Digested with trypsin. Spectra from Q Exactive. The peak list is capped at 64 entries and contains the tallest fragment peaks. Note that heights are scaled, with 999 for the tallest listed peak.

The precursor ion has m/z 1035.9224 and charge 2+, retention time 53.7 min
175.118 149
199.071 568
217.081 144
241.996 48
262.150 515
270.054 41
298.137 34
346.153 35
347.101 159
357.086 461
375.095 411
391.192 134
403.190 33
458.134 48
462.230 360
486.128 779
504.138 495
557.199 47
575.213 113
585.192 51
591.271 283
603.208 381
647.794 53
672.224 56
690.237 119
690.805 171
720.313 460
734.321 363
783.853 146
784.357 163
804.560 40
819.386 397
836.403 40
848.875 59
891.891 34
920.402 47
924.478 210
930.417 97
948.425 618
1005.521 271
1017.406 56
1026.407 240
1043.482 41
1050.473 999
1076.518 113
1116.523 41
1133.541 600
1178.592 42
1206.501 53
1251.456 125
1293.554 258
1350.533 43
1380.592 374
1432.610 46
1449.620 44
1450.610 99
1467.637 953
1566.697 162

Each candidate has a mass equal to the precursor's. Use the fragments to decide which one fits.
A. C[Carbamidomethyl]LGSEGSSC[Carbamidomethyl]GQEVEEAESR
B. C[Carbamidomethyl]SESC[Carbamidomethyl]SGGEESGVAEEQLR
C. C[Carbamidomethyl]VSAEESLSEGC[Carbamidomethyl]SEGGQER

The peptide is C[Carbamidomethyl]LGSEGSSC[Carbamidomethyl]GQEVEEAESR (A). Ion types: b and y; matched: 8 for A, 1 for B and 1 for C.

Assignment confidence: very high
Assignments: 175.118: y1, 262.150: y2, 391.192: y3, 462.230: y4, 591.271: y5, 720.313: y6, 819.386: y7, 930.417: y8-H2O, 948.425: y8